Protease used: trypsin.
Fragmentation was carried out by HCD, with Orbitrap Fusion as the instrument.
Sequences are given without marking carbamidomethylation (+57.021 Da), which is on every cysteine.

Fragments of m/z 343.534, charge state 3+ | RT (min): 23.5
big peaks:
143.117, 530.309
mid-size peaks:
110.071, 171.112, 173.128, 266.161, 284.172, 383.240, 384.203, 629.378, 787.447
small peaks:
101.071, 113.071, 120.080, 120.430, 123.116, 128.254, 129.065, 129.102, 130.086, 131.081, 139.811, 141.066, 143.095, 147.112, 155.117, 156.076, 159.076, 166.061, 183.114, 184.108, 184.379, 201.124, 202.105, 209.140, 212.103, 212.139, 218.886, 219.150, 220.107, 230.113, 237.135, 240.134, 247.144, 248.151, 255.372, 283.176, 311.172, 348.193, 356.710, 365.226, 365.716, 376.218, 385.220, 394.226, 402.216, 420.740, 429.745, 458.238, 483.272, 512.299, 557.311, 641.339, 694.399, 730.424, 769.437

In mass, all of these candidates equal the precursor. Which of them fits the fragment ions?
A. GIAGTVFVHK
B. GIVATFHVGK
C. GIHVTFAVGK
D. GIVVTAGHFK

Answer: A
Totals of matched b and y ions: 11 for A, 3 for B, 3 for C and 3 for D.

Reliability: 0.99
Matched peaks: internal-AG-CO at 101.07 | immonium H at 110.07 | immonium F at 120.08 | internal-AG at 129.07 | y1-H2O at 129.10 | y1-NH3 at 130.09 | internal-GT-CO at 131.08 | internal-GT-H2O at 141.07 | a2 at 143.12 | y1 at 147.11 | internal-GT at 159.08 | b2 at 171.11 | internal-TV-CO at 173.13 | internal-TV-H2O at 183.11 | internal-TV at 201.12 | internal-VH-CO at 209.14 | internal-AGT-H2O at 212.10 | internal-VF-CO at 219.15 | internal-AGT at 230.11 | internal-VH at 237.14 | internal-VF at 247.14 | y2-H2O at 266.16 | y2 at 284.17 | internal-TVF at 348.19 | y6-H2O²⁺ at 356.71 | y3-H2O at 365.23 | y6²⁺ at 365.72 | y3 at 383.24 | internal-FVH at 384.20 | y7-H2O²⁺ at 385.22 | y7²⁺ at 394.23 | y8-H2O²⁺ at 420.74 | y8²⁺ at 429.75 | internal-VFVH at 483.27 | y4-H2O at 512.30 | y4 at 530.31 | y5 at 629.38 | y6 at 730.42 | y7-H2O at 769.44 | y7 at 787.45